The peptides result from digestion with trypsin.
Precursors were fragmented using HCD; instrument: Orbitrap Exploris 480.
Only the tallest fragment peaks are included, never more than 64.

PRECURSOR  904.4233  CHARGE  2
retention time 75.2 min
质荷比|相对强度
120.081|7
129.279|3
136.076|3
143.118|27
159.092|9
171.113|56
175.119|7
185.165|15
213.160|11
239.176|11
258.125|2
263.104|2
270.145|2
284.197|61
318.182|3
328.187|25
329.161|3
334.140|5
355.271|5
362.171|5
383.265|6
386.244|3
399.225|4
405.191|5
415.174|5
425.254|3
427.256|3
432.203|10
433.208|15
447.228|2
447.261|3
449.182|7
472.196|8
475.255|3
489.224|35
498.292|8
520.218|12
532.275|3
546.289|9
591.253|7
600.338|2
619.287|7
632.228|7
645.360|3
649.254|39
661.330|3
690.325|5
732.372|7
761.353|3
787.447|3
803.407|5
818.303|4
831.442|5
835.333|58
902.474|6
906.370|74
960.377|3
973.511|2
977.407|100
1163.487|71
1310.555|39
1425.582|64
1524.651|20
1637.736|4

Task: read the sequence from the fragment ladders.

Converting the precursor at m/z 904.4233 (2+) to neutral mass gives 1806.832 Da.

y-ion ladder, read starting at the C-terminus, from H2O plus a proton (19.018):
y1 175.119: +156.101 = R
y3 432.203: +257.084 = a gap, perhaps C(+57.02) + P, or E + Q
y4 489.224: +57.021 = G
y5 649.254: +160.030 = C(+57.02)
y6 835.333: +186.079 = W
y7 906.370: +71.037 = A
y8 977.407: +71.037 = A
y9 1163.487: +186.080 = W
y10 1310.555: +147.068 = F
y11 1425.582: +115.027 = D
y12 1524.651: +99.069 = V
y13 1637.736: +113.085 = L/I
Subtract the last y ion from the whole peptide (MH+): 170.10 = a gap, perhaps A + V, or G + L/I

b ladder, starting at 1.007 for a proton, read from the N-terminus:
b2 171.113: +170.106 = a gap, perhaps A + V, or G + L/I
b3 284.197: +113.084 = L/I
b4 383.265: +99.068 = V
b5 498.292: +115.027 = D
b6 645.360: +147.068 = F
b7 831.442: +186.082 = W
b8 902.474: +71.032 = A
b9 973.511: +71.037 = A

Together the steps give <170.106>LVDFWAAWC(cam)G<257.084>R, with each open stretch written as its mass. Leu and Ile weigh the same, so both are written L.

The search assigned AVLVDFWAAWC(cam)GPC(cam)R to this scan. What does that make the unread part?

AV accounts for the 170.106 gap (calc. 170.106).
PC(cam) accounts for the 257.084 gap (calc. 257.083).
Its calculated mass is 1806.833 Da, and the precursor gives 1806.832.

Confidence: firm, 99%
Fragment annotation: 120.081: immonium F, 143.118: a2, 159.092: immonium W, 171.113: b2, 175.119: y1, 185.165: internal VL-CO, 213.160: internal VL, 258.125: internal WA, 263.104: internal DF, 284.197: b3, 328.187: internal LVD, 329.161: internal WAA, 355.271: a4, 362.171: internal VDF, 383.265: b4, 405.191: internal FWA, 415.174: y3-NH3, 427.256: internal VLVD, 432.203: y3, 449.182: internal DFW, 472.196: y4-NH3, 475.255: internal LVDF, 489.224: y4, 498.292: b5, 520.218: internal DFWA, 632.228: y5-NH3, 645.360: b6, 649.254: y5, 818.303: y6-NH3, 831.442: b7, 835.333: y6, 902.474: b8, 906.370: y7, 960.377: y8-NH3, 973.511: b9, 977.407: y8, 1163.487: y9, 1310.555: y10, 1425.582: y11, 1524.651: y12, 1637.736: y13